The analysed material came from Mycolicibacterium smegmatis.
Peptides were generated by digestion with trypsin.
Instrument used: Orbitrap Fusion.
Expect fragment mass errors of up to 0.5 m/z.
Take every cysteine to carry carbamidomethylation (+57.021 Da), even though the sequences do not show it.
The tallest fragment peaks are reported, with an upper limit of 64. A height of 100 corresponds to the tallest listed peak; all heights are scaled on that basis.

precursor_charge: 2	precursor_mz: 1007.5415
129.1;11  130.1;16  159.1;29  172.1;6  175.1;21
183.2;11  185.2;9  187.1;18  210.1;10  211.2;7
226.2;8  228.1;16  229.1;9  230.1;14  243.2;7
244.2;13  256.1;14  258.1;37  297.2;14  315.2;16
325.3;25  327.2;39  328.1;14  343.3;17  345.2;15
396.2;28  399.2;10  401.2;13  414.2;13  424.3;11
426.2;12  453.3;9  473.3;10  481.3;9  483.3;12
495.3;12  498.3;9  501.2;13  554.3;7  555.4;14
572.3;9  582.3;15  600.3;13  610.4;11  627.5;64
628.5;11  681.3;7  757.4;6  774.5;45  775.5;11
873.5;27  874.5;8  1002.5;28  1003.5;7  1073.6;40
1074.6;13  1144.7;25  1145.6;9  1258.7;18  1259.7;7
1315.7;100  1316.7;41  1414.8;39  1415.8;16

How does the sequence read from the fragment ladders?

The precursor appears at m/z 1007.5415 with charge 2+; its neutral mass is 2013.068 Da.

From the C-terminus, the y series, with water plus one proton (19.018) as its origin:
y1 175.1: +156.1 = R
y3 401.2: +226.1 = tentatively E + P, or L/I + L/I, order unknown
y5 627.5: +226.3 = tentatively E + P, or L/I + L/I, order unknown
y6 774.5: +147.0 = F
y7 873.5: +99.0 = V
y8 1002.5: +129.0 = E
y9 1073.6: +71.1 = A
y10 1144.7: +71.1 = A
y11 1258.7: +114.0 = N
y12 1315.7: +57.0 = G
y13 1414.8: +99.1 = V
Beyond the last y ion, up to the whole peptide (MH+): 599.3 = unidentified residues

Starting from a proton (1.007), the b series reads from the N-terminus:
b2 258.1: +257.1 = tentatively A + W, or C(+57.02) + P, or E + K/Q, or R + T, order unknown
b3 345.2: +87.1 = S
b 501.2: +156.0 = tentatively R, or G + V, order unknown
b 600.3: +99.1 = V

Partial sequence: <gap 257.1>S<gap 156.0>VVGNAAEVF<gap 226.3><gap 226.1>R.

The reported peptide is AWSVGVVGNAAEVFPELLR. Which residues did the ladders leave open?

- AW: calculated 257.116, observed 257.1
- VG: calculated 156.090, observed 156.0
- PE: calculated 226.095, observed 226.3
- LL: calculated 226.168, observed 226.1
Total: 2013.068 Da calculated, 2013.068 Da from the precursor.

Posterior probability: 99%
Ion assignments: imm W = 159.1, y1 = 175.1, a2 = 230.1, b2 = 258.1, b3-H2O = 327.2, b3 = 345.2, y3 = 401.2, b4-H2O = 426.2, a5 = 473.3, b5-H2O = 483.3, b5 = 501.2, a6 = 572.3, b6-H2O = 582.3, b6 = 600.3, y5-NH3 = 610.4, y5 = 627.5, y5 iso1 = 628.5, b7-H2O = 681.3, y6 = 774.5, y6 iso1 = 775.5, y7 = 873.5, y7 iso1 = 874.5, y8 = 1002.5, y8 iso1 = 1003.5, y9 = 1073.6, y9 iso1 = 1074.6, y10 = 1144.7, y10 iso1 = 1145.6, y11 = 1258.7, y11 iso1 = 1259.7, y12 = 1315.7, y12 iso1 = 1316.7, y13 = 1414.8, y13 iso1 = 1415.8